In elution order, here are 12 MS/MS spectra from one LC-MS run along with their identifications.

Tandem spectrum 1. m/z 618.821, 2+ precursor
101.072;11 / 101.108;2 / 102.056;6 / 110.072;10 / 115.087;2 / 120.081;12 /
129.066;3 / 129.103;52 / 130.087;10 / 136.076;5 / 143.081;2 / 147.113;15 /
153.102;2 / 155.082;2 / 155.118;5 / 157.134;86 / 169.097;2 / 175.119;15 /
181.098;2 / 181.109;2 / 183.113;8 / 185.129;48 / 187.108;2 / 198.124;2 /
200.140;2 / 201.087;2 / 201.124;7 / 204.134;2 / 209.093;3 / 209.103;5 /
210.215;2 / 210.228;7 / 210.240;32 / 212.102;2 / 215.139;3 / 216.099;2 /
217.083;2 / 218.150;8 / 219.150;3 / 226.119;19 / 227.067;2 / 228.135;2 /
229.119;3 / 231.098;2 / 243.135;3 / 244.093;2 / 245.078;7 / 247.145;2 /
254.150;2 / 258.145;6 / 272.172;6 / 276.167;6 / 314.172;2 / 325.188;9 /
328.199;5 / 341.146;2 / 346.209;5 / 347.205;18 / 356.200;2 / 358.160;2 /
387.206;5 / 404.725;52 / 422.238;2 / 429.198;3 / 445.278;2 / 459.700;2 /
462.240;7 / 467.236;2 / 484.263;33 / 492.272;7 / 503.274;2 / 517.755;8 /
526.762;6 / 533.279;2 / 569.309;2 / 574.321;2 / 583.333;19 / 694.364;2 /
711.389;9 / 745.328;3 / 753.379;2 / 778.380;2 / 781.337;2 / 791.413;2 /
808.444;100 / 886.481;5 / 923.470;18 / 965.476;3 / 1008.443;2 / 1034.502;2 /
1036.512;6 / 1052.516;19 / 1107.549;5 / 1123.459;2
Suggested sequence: ALEDPQVHATR
Estimated probability: 99%
Share of listed intensity explained: 66%; Cleavages seen: 9 of 10; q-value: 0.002
Assignments:
101.072 imm Q
102.056 imm E
110.072 imm H
157.134 a2
175.119 y1
181.109 internal-HA-28
185.129 b2
198.124 internal-PQ-28
200.140 internal-QV-28
209.103 internal-HA
215.139 internal-LE-28
217.083 internal-ED-28
226.119 internal-PQ
227.067 internal-ED-18
228.135 internal-QV
243.135 internal-LE
245.078 internal-ED
276.167 y2
314.172 b3
325.188 internal-PQV
341.146 internal-DPQ
347.205 y3
356.200 y6(2+)
358.160 internal-LED
404.725 y7(2+)
429.198 b4
462.240 y8(2+)
467.236 y4-17
484.263 y4
517.755 y9-18(2+)
526.762 y9(2+)
583.333 y5
694.364 y6-17
711.389 y6
753.379 b7
791.413 y7-17
808.444 y7
923.470 y8
1034.502 y9-18
1052.516 y9

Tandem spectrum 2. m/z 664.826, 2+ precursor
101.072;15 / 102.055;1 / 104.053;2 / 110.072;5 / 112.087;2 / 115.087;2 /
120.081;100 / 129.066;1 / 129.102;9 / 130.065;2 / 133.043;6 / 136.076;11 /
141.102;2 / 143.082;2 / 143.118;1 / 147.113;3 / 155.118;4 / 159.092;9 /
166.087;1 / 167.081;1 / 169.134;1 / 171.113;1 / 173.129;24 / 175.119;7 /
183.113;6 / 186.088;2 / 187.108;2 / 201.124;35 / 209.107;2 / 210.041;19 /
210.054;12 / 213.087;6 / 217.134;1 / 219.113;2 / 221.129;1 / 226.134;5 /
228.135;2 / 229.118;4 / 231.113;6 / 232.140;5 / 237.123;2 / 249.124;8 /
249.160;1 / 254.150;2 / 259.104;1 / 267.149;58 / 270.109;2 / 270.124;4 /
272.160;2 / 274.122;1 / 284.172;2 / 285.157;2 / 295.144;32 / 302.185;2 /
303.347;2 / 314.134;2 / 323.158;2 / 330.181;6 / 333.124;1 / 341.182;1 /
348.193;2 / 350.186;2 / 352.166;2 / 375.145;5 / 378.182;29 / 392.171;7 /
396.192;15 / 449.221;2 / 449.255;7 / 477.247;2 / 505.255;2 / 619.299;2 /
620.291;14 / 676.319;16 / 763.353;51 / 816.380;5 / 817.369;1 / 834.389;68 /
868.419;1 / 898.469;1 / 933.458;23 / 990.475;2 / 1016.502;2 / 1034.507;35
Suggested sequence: FFTVASGNLC[Carbamidomethyl]GR
Estimated probability: 99%
Share of listed intensity explained: 76%; Cleavages seen: 10 of 11; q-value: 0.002
Assignments:
112.087 imm R-17
120.081 imm F
133.043 imm C(cam)
143.118 internal-VA-28
171.113 internal-VA
173.129 internal-TV-28
175.119 y1
183.113 internal-TV-18
201.124 internal-TV
221.129 internal-FT-28
228.135 internal-NL
231.113 internal-FT-18
232.140 y2
249.124 internal-FT
254.150 internal-TVA-18
259.104 internal-SGN
267.149 a2
272.160 internal-TVA
274.122 internal-LC[Carbamidomethyl]
285.157 internal-GNL
295.144 b2
330.181 internal-FTV-18
348.193 internal-FTV
375.145 y3-17
378.182 b3-18
392.171 y3
396.192 b3
477.247 b4-18
505.255 y4
619.299 y5
676.319 y6
763.353 y7
816.380 y8-18
817.369 y8-17
834.389 y8
933.458 y9
1016.502 y10-18
1034.507 y10

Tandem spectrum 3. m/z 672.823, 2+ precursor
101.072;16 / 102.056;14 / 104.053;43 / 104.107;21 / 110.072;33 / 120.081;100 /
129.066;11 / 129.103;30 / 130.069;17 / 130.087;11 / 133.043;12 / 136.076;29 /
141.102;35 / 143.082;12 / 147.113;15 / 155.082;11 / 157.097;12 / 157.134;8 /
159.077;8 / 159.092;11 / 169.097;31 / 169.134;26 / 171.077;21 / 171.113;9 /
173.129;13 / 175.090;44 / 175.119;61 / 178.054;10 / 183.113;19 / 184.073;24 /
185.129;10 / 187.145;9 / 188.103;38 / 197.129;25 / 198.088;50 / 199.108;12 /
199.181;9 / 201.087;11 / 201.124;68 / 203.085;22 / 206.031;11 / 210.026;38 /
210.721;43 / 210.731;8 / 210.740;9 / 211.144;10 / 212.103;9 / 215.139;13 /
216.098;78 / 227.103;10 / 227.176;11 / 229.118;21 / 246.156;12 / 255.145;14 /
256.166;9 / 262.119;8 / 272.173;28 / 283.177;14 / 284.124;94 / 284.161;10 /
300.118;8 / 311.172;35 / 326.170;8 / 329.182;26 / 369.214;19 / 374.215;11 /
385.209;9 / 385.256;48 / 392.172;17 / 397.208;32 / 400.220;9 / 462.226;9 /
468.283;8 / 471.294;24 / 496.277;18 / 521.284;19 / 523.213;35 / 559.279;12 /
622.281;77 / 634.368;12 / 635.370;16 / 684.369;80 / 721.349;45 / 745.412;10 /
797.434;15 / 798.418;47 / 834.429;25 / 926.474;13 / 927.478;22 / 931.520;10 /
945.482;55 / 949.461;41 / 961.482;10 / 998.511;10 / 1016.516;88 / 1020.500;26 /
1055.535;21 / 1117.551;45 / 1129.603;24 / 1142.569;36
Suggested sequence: MASGAEYLFQAR picked at isotope +1
Estimated probability: 90%
Share of listed intensity explained: 18%; Cleavages seen: 8 of 11; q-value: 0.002
Assignments:
101.072 imm Q
102.056 imm E
104.053 imm M
120.081 imm F
136.076 imm Y
175.090 a2
175.119 y1
203.085 b2
246.156 y2
262.119 a3
374.215 y3
521.284 y4
634.368 y5
635.370 y5 isotope
797.434 y6
926.474 y7
927.478 y7 isotope

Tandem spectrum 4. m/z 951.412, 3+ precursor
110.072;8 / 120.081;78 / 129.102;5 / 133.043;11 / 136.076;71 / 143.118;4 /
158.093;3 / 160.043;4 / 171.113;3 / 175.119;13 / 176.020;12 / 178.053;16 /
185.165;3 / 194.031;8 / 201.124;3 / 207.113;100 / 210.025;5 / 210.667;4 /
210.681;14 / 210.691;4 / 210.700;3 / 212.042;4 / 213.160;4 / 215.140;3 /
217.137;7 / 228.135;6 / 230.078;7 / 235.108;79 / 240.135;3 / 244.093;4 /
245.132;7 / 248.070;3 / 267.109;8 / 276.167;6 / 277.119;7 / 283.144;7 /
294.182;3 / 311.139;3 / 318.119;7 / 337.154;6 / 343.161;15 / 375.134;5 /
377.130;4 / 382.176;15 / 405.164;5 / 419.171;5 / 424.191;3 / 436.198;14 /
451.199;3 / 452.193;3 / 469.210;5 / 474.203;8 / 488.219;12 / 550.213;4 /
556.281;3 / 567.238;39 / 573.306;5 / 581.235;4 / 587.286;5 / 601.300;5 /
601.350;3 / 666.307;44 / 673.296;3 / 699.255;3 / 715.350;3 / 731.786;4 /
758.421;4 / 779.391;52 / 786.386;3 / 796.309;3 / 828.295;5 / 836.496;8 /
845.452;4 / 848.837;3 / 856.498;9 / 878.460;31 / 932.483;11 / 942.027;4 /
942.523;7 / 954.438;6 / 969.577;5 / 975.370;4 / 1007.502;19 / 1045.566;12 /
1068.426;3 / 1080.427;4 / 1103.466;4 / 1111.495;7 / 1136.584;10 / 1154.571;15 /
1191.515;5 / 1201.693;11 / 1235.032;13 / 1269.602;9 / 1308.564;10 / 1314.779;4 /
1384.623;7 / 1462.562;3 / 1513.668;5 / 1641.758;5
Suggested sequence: AYFSC[Carbamidomethyl]GGAEHEKEDDFEVLVMC[Carbamidomethyl]TR picked at isotope +2
Estimated probability: 99%
Share of listed intensity explained: 68%; Cleavages seen: 19 of 23; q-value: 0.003; Protein's organism: Macrostomum lignano
Assignments:
110.072 imm H
120.081 imm F
133.043 imm C(cam)
136.076 imm Y
158.093 y1-17
175.119 y1
185.165 internal-VL-28
207.113 a2
213.160 internal-VL
235.108 b2
248.070 internal-SC[Carbamidomethyl]
267.109 internal-EH
276.167 y2
277.119 internal-FE
283.144 internal-YF-28
311.139 internal-YF
382.176 b3
419.171 y3-17
436.198 y3
451.199 b4-18
469.210 b4
550.213 y4-17
567.238 y4
666.307 y5
779.391 y6
796.309 b8-18
848.837 b15(2+)
878.460 y7
954.438 y15(2+)
1007.502 y8
1080.427 b10
1111.495 y19(2+)
1154.571 y9
1191.515 y20(2+)
1235.032 y21(2+)
1269.602 y10
1308.564 y22(2+)
1384.623 y11
1513.668 y12
1641.758 y13

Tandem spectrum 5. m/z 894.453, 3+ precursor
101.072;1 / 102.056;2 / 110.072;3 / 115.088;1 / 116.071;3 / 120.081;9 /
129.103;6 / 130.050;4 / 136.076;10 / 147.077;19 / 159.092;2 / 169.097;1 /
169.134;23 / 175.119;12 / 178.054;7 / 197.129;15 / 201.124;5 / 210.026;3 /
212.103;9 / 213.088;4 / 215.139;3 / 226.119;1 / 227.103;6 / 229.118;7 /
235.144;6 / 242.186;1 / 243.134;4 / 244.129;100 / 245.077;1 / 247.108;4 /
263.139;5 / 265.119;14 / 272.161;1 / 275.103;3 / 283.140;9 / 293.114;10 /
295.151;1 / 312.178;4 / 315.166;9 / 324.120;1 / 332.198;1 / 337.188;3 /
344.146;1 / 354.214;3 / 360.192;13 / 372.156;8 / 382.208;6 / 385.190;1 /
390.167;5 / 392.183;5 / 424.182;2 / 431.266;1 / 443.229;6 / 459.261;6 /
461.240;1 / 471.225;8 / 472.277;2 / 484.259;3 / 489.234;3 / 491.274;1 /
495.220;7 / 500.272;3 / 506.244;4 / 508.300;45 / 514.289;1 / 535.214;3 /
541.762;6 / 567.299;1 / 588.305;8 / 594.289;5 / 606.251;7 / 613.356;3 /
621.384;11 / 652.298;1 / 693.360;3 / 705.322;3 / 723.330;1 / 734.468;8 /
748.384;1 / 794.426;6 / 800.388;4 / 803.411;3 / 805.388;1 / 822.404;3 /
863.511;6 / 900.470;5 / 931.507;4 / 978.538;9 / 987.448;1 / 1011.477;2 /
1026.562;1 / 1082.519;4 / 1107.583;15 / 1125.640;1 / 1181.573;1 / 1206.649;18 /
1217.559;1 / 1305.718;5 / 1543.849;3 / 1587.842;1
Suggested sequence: EYPVYVEPDPNAVVEDEIIPVHR picked at isotope +2
Estimated probability: 99%
Share of listed intensity explained: 44%; Cleavages seen: 16 of 22; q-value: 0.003
Assignments:
102.056 a1
110.072 imm H
136.076 imm Y
175.119 y1
265.119 a2
275.103 b2-18
283.140 internal-PNA
293.114 b2
295.151 y2-17
312.178 y2
344.146 internal-VED
360.192 internal-YPV
372.156 b3-18
382.208 internal-PNAV
390.167 b3
392.183 internal-YVE
424.182 internal-PDPN
459.261 internal-PVYV
461.240 a4
471.225 b4-18
489.234 b4
491.274 y4-17
495.220 internal-PDPNA
508.300 y4
588.305 internal-PVYVE
594.289 internal-PDPNAV
621.384 y5
652.298 b5
734.468 y6
794.426 y14(2+)
863.511 y7
900.470 y16(2+)
978.538 y8
1107.583 y9
1206.649 y10
1305.718 y11
1587.842 y14

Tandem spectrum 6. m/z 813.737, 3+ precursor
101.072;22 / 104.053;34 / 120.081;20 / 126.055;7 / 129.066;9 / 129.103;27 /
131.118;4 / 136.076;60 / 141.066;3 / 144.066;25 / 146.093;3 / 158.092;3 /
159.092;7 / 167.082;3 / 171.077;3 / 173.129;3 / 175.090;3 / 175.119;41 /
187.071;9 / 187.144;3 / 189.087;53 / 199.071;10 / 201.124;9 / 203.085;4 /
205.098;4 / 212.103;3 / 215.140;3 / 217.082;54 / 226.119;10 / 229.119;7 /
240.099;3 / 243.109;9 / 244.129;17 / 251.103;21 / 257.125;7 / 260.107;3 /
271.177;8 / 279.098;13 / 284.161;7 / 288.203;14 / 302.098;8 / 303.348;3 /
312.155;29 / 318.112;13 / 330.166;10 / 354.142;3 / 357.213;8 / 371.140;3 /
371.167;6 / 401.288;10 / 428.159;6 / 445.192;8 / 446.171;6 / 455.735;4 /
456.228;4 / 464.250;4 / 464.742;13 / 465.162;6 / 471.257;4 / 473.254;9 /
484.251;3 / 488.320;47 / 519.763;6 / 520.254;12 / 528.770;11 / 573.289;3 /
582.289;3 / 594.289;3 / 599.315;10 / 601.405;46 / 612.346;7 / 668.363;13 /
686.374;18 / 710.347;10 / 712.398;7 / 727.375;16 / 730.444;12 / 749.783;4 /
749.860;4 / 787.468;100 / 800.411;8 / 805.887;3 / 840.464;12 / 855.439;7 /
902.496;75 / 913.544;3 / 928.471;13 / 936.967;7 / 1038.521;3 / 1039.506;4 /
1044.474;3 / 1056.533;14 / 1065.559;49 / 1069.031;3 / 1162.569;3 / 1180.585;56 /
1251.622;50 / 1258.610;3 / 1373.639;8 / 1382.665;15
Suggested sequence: DTIDKLNQQMADYDGEISLLR picked at isotope +1
Estimated probability: 99%
Share of listed intensity explained: 81%; Cleavages seen: 19 of 20; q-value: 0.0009
Assignments:
101.072 imm Q
104.053 imm M
136.076 imm Y
158.092 y1-17
173.129 internal-IS-28
175.090 internal-MA-28
175.119 y1
187.071 internal-AD
187.144 internal-TI-28
189.087 a2
199.071 b2-18
201.124 internal-IS
203.085 internal-MA
215.140 internal-TI
217.082 b2
229.119 internal-ID
243.109 internal-NQ
244.129 internal-DK
251.103 internal-DY-28
257.125 internal-QQ
260.107 internal-QM
271.177 y2-17
279.098 internal-DY
288.203 y2
302.098 internal-DGE
312.155 b3-18
318.112 internal-MAD
330.166 b3
357.213 y6-17(2+)
371.167 internal-NQQ
401.288 y3
445.192 b4
446.171 internal-QMAD
455.735 b8-18(2+)
456.228 b8-17(2+)
464.742 b8(2+)
465.162 internal-ADYD
471.257 internal-DKLN
484.251 internal-LNQQ
488.320 y4
519.763 b9-18(2+)
520.254 b9-17(2+)
528.770 b9(2+)
573.289 b5
582.289 y10-17(2+)
594.289 b10(2+)
601.405 y5
668.363 b6-18
686.374 b6
730.444 y6
787.468 y7
800.411 b7
902.496 y8
928.471 b8
1038.521 b9-18
1039.506 b9-17
1056.533 b9
1065.559 y9
1162.569 y10-18
1180.585 y10
1251.622 y11
1258.610 b11
1373.639 b12
1382.665 y12

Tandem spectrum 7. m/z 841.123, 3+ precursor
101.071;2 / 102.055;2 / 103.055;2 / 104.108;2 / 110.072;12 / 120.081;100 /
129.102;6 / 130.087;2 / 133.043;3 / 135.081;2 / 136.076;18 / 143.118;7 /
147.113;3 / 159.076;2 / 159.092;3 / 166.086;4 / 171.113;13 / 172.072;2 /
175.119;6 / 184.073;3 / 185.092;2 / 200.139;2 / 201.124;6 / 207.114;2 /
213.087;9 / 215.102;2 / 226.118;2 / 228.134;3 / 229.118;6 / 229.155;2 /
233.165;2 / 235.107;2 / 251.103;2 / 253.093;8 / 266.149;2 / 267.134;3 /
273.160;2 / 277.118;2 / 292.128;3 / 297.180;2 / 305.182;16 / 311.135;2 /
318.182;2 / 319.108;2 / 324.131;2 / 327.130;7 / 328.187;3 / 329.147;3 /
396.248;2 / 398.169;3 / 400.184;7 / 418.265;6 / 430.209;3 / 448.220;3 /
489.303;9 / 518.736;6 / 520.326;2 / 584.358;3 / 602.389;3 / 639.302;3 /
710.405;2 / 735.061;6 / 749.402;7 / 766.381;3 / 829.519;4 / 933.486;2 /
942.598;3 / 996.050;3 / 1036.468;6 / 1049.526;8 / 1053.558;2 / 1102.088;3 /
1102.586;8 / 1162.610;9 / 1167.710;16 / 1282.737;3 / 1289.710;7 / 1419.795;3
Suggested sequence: IGFPDNATTIAHDPQLNLLAIGTK picked at isotope +1
Estimated probability: 99%
Share of listed intensity explained: 64%; Cleavages seen: 14 of 23; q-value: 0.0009
Assignments:
101.071 imm Q
110.072 imm H
120.081 imm F
129.102 y1-18
130.087 y1-17
143.118 a2
147.113 y1
159.076 internal-GT
171.113 b2
185.092 internal-PD-28
200.139 internal-LN-28
201.124 y4-17(2+)
213.087 internal-PD
226.118 internal-PQ
228.134 internal-LN
253.093 internal-HD
305.182 y3
318.182 b3
324.131 internal-AHD
327.130 internal-PDN
398.169 internal-PDNA
418.265 y4
489.303 y5
584.358 y11(2+)
602.389 y6
710.405 y13(2+)
735.061 y21(3+)
829.519 y8
942.598 y9
996.050 y19(2+)
1053.558 y20(2+)
1102.088 y21(2+)
1102.586 y21(2+) isotope
1167.710 y11
1282.737 y12
1419.795 y13

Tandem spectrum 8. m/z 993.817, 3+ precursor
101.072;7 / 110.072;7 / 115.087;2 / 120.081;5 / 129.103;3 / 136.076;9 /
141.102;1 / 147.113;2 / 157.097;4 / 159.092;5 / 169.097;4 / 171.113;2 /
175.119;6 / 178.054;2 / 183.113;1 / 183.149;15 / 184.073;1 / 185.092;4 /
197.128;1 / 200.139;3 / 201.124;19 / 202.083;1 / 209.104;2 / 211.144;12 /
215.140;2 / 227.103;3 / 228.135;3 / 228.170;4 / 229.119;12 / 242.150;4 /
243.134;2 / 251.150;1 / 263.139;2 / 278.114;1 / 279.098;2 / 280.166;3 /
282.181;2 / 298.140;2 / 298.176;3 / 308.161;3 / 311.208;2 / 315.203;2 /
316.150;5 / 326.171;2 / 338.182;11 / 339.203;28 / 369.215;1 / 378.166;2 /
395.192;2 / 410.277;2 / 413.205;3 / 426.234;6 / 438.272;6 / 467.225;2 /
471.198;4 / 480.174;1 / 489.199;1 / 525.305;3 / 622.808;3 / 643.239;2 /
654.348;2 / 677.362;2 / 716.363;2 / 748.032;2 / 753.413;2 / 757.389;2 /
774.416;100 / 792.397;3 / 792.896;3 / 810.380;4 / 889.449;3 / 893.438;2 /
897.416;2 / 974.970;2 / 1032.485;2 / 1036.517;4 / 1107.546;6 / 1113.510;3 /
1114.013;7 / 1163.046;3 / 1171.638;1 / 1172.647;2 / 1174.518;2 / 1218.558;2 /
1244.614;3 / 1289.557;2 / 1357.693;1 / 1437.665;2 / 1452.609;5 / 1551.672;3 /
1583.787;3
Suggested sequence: DLSPLQVYDYNSPEIHAFDPPIEYR picked at isotope +1
Estimated probability: 98%
Share of listed intensity explained: 82%; Cleavages seen: 16 of 24; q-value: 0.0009
Assignments:
101.072 imm Q
110.072 imm H
120.081 imm F
136.076 imm Y
157.097 internal-SP-28
175.119 y1
183.149 internal-PL-28
184.073 internal-NS-18
185.092 internal-SP
200.139 internal-QV-28
201.124 a2
202.083 internal-NS
209.104 internal-HA
211.144 internal-PL
215.140 internal-EI-28
227.103 internal-PE
228.135 internal-QV
229.119 b2
242.150 internal-LQ
243.134 internal-EI
251.150 internal-IH
263.139 internal-VY
278.114 internal-YN
279.098 internal-YD
280.166 internal-LSP-18
298.140 b3-18
298.176 internal-LSP
316.150 b3
338.182 y2
339.203 internal-PLQ
378.166 internal-VYD
395.192 b4-18
413.205 b4
426.234 internal-SPLQ
438.272 internal-PLQV
467.225 y3
471.198 internal-HAFD
480.174 internal-DYNS
622.808 y10(2+)
654.348 b6
677.362 y5
716.363 internal-PLQVYD
753.413 b7
757.389 y6-17
774.416 y6
792.397 y13(2+)
792.896 y13(2+) isotope
889.449 y7
1036.517 y8
1107.546 y9
1113.510 y18(2+)
1114.013 y18(2+) isotope
1163.046 y19(2+)
1218.558 y20-17(2+)
1244.614 y10
1357.693 y11
1583.787 y13

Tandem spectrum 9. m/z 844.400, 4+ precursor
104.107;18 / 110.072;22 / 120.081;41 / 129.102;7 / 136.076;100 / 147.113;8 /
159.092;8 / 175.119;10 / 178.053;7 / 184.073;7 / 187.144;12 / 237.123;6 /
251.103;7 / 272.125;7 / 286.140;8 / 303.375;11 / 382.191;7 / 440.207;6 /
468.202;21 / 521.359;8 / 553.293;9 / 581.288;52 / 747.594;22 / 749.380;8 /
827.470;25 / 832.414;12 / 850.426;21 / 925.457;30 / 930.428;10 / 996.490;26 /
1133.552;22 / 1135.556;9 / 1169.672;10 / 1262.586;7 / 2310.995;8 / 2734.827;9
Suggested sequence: AQMHLPATIGDYTDFYSSIEHATNVGTMFR picked at isotope +1
Estimated probability: 90%
Share of listed intensity explained: 71%; Cleavages seen: 11 of 29; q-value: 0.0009; Protein's organism: Macrostomum lignano
Assignments:
110.072 imm H
120.081 imm F
136.076 imm Y
175.119 y1
251.103 internal-YS
286.140 internal-IGD
382.191 internal-MHL
440.207 a4
468.202 b4
553.293 a5
581.288 b5
749.380 b7
832.414 b8-18
850.426 b8
925.457 y8
930.428 y16(2+)
996.490 y9
1133.552 y10
1135.556 b11
1262.586 y11

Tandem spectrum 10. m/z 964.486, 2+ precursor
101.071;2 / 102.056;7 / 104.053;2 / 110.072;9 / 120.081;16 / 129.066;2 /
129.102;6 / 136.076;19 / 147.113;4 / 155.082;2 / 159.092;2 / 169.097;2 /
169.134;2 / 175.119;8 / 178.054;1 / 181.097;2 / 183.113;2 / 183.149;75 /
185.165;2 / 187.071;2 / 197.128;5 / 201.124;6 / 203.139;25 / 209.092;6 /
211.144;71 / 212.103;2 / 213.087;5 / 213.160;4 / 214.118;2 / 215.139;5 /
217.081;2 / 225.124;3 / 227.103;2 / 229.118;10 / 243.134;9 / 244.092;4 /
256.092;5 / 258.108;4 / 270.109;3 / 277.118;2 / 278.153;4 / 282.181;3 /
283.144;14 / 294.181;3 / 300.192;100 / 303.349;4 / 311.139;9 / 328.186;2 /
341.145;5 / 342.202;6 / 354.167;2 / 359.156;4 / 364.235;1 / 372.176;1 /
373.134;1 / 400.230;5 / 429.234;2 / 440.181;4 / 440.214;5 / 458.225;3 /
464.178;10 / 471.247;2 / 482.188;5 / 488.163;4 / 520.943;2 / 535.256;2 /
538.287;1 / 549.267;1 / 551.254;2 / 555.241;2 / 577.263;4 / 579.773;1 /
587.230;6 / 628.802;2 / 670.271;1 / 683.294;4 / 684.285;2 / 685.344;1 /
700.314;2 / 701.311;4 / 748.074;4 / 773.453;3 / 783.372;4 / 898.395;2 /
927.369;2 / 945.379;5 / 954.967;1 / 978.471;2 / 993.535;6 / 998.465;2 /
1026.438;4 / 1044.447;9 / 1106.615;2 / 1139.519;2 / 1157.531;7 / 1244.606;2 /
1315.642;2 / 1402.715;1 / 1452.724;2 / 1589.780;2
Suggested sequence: AGETVNEEDVIVELEPLA picked at isotope +1
Estimated probability: 99%
Share of listed intensity explained: 35%; Cleavages seen: 11 of 17; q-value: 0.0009
Assignments:
101.071 a2
102.056 imm E
129.066 b2
203.139 y2
258.108 b3
282.181 y3-18
300.192 y3
328.186 internal-DVI
341.145 b4-18
342.202 internal-IVE
354.167 internal-ELE-18
359.156 b4
372.176 internal-ELE
373.134 internal-NEE
429.234 y4
440.214 b5-18
458.225 b5
471.247 internal-VELE
488.163 internal-NEED
555.241 b6-17
683.294 b7-18
684.285 b7-17
701.311 b7
927.369 b9-18
945.379 b9
954.967 prec-18(2+)
1026.438 b10-18
1044.447 b10
1139.519 b11-18
1157.531 b11

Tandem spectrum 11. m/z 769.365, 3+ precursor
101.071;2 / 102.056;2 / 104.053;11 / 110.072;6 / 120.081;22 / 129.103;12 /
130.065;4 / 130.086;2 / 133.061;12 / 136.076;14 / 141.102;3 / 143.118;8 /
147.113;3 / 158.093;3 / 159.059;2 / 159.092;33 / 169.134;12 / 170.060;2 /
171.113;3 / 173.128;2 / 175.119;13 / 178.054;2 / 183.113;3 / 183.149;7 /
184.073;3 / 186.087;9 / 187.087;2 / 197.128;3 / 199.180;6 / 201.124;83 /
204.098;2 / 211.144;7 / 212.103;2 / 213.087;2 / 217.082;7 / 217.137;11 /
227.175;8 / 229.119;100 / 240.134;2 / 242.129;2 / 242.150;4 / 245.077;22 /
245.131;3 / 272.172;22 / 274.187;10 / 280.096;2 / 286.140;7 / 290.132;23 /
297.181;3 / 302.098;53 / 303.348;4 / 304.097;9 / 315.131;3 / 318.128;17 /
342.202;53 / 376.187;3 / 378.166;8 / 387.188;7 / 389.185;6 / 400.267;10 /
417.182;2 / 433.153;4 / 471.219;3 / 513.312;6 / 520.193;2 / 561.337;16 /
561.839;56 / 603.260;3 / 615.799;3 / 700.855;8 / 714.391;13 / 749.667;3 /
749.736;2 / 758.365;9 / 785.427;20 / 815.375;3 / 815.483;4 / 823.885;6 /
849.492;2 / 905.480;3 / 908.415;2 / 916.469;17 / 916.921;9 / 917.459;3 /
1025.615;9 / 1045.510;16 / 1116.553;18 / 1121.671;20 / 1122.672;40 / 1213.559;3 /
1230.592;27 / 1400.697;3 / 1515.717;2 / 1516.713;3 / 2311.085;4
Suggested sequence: DLLMWMDGINAEMAGQEKPR picked at isotope +1
Estimated probability: 99%
Share of listed intensity explained: 58%; Cleavages seen: 15 of 19; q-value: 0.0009
Assignments:
101.071 imm Q
102.056 imm E
104.053 imm M
143.118 internal-GI-28
158.093 y1-17
159.092 imm W
171.113 internal-GI
175.119 y1
186.087 internal-NA
199.180 internal-LL-28
201.124 a2
217.137 internal-LM-28
227.175 internal-LL
229.119 b2
245.131 internal-LM
272.172 y2
286.140 internal-DGI
290.132 internal-MW-28
304.097 internal-MDG
315.131 internal-NAE
318.128 internal-MW
342.202 b3
400.267 y3
417.182 internal-MDGI
433.153 internal-WMD
615.799 y11(2+)
700.855 y13(2+)
714.391 y6
758.365 y14(2+)
785.427 y7
815.375 y15-17(2+)
823.885 y15(2+)
908.415 y16-17(2+)
916.469 y8
916.921 y16(2+)
1045.510 y9
1116.553 y10
1213.559 y11-17
1230.592 y11
1400.697 y13
1515.717 y14
1516.713 y14 isotope

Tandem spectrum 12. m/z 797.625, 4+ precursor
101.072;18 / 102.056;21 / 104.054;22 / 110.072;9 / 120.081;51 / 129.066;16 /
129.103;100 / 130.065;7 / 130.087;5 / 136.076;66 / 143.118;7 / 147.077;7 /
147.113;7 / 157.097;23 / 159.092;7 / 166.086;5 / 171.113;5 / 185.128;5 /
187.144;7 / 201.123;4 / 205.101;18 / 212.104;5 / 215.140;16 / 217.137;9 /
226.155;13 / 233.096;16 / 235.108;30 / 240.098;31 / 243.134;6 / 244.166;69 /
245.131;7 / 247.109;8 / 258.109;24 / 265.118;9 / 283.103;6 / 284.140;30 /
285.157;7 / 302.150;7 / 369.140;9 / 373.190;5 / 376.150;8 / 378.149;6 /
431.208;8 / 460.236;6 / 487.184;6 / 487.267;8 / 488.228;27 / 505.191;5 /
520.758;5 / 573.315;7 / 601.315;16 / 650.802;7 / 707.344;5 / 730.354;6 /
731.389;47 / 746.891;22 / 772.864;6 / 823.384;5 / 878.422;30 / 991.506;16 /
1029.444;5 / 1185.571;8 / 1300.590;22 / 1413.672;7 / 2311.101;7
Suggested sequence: DFKPWFGIEQEYTMLDTDTHPFGWPK picked at isotope +2
Estimated probability: 90%
Share of listed intensity explained: 82%; Cleavages seen: 11 of 25; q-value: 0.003
Assignments:
101.072 imm Q
102.056 imm E
104.054 imm M
110.072 imm H
120.081 imm F
129.103 y1-18
130.087 y1-17
136.076 imm Y
143.118 internal-GI-28
147.113 y1
159.092 imm W
171.113 internal-GI
205.101 internal-TM-28
215.140 internal-IE-28
217.137 internal-ML-28
226.155 y2-18
233.096 internal-TM
235.108 a2
240.098 internal-EQ-18
243.134 internal-IE
244.166 y2
245.131 internal-ML
247.109 internal-YT-18
258.109 internal-EQ
265.118 internal-YT
284.140 internal-PW
302.150 internal-PFG
373.190 b3-18
431.208 internal-PWF
487.267 y4
488.228 internal-PWFG
601.315 internal-PWFGI
650.802 y11(2+)
707.344 y12(2+)
730.354 internal-PWFGIE
731.389 y6
772.864 y13(2+)
823.384 y14(2+)
878.422 b7
991.506 b8
1185.571 y10
1300.590 y11
1413.672 y12

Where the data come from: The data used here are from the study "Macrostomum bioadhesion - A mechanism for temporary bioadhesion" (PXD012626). Sample from Macrostomum lignano. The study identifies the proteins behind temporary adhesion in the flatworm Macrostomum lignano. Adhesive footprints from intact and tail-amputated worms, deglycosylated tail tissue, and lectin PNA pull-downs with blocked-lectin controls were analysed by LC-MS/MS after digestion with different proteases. Experimental condition: strain: DV1; material: tail tissue; extract: deglycosylated. Enzyme: trypsin. Instrument: Q Exactive (fragmentation by HCD).